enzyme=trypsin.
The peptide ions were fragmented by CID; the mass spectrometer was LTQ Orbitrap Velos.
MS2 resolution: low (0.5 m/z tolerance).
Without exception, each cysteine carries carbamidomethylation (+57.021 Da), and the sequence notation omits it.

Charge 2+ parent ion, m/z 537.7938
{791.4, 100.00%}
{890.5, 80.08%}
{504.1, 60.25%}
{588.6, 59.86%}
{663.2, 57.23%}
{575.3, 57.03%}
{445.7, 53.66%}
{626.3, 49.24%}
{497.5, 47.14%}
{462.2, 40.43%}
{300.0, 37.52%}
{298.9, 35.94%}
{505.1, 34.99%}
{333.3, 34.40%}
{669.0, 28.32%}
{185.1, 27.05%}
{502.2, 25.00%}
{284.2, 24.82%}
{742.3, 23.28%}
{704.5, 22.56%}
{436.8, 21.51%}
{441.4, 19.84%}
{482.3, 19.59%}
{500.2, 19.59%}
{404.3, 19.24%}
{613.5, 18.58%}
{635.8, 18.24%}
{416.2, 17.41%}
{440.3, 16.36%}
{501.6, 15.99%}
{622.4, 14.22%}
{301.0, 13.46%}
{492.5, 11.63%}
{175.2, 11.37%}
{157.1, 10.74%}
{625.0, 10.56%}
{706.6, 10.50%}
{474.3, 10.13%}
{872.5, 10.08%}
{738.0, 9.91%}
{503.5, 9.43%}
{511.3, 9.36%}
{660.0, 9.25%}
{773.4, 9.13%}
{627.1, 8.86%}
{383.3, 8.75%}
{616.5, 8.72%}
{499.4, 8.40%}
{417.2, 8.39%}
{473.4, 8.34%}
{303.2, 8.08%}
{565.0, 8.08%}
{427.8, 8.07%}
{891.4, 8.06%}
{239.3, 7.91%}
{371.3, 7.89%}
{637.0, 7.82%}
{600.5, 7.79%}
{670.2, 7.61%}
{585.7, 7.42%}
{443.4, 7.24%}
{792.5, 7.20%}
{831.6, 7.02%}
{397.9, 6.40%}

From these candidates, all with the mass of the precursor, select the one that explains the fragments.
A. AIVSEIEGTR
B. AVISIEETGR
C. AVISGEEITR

Final answer: A, AIVSEIEGTR. How many b and y ions match? 15 for A, 10 for B and 7 for C.

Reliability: 0.99
Fragment assignments:
* 175.2 = y1 +R
* 333.3 = y3 +GT
* 462.2 = y4 +E
* 575.3 = y5 +I
* 704.5 = y6 +E
* 791.4 = y7 +S
* 890.5 = y8 +V
* 445.7 = y8²⁺
* 502.2 = y9²⁺ +I
* 185.1 = b2 +AI
* 284.2 = b3 +V
* 371.3 = b4 +S
* 500.2 = b5 +E
* 613.5 = b6 +I
* 742.3 = b7 +E
* 773.4 = y7-H2O
* 482.3 = b5-H2O
* 157.1 = a2 or y1-H2O
* 872.5 = a9 or y8-H2O
* 792.5 = y7 M+1
* 891.4 = y8 M+1